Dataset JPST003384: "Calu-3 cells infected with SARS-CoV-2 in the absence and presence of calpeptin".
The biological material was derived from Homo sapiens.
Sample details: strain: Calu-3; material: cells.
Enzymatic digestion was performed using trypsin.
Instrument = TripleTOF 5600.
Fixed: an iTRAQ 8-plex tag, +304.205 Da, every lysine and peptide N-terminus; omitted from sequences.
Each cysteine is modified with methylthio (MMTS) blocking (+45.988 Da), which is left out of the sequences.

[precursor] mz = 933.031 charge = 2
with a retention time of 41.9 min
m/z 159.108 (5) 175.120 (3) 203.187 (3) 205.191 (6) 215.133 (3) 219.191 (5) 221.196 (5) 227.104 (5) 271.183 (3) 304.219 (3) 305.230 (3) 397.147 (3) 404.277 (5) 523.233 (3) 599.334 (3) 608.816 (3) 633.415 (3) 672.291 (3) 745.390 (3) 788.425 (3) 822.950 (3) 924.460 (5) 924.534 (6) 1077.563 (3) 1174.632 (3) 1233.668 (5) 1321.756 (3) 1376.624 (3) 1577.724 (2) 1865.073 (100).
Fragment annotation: y1 = 175.12, b1 = 404.28, y9-17(2+) = 608.82, p-17(2+) = 924.53, y8 = 1077.56, y9 = 1233.67, b8 = 1321.76
Best hit: VIDRELYQQLQR (0.90)
Modified residues: only the fixed ones; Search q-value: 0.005; From protein: Plectin (PLEC, Q15149); Residues: 3128-3139